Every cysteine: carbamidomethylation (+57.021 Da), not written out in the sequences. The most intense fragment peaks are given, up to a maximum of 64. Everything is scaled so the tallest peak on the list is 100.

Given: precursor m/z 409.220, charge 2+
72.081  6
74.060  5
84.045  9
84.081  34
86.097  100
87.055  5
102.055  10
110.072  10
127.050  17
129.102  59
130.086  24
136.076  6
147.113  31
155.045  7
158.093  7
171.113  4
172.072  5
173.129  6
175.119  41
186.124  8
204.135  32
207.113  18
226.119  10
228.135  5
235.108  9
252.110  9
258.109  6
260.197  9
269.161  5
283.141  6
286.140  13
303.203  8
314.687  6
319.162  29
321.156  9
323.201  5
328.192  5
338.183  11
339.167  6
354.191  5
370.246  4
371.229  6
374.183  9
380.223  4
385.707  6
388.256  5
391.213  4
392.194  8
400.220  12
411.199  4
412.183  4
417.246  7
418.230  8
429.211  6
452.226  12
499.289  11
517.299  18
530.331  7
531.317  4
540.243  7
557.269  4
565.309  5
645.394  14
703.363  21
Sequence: [Acetyl]-SKIQN[Deamidated]GK
Assignment confidence: 90%
Next best: none in contention
Modifications: acetylation on the N-terminus and deamidation on N5; Matched intensity: 48%; Observed mass: 816.425 Da
Fragment ions:
72.081  6 [?]
74.060  5 [?]
84.045  9 [immonium Q-NH3]
84.081  34 [immonium K-NH3]
86.097  100 [immonium L/I]
87.055  5 [?]
102.055  10 [a1]
110.072  10 [?]
127.050  17 [?]
129.102  59 [y1-H2O]
130.086  24 [y1-NH3]
136.076  6 [?]
147.113  31 [y1]
155.045  7 [?]
158.093  7 [?]
171.113  4 [?]
172.072  5 [?]
173.129  6 [?]
175.119  41 [?]
186.124  8 [y2-H2O]
204.135  32 [y2]
207.113  18 [?]
226.119  10 [?]
228.135  5 [?]
235.108  9 [?]
252.110  9 [?]
258.109  6 [?]
260.197  9 [?]
269.161  5 [?]
283.141  6 [?]
286.140  13 [?]
303.203  8 [?]
314.687  6 [?]
319.162  29 [y3]
321.156  9 [?]
323.201  5 [?]
328.192  5 [?]
338.183  11 [?]
339.167  6 [?]
354.191  5 [?]
370.246  4 [KIQ internal]
371.229  6 [b3]
374.183  9 [?]
380.223  4 [?]
385.707  6 [?]
388.256  5 [?]
391.213  4 [?]
392.194  8 [?]
400.220  12 [p-H2O(2+)]
411.199  4 [?]
412.183  4 [?]
417.246  7 [?]
418.230  8 [?]
429.211  6 [y4-H2O]
452.226  12 [?]
499.289  11 [b4]
517.299  18 [?]
530.331  7 [?]
531.317  4 [?]
540.243  7 [?]
557.269  4 [?]
565.309  5 [?]
645.394  14 [?]
703.363  21 [?]

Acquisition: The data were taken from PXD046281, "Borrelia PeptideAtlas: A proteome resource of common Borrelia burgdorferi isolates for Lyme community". The sample derives from Borreliella burgdorferi. Experimental condition: run type: fraction series; strain: B31-5A4; extract: total proteome, high pH reversed-phase fractionation; fraction: fraction 5.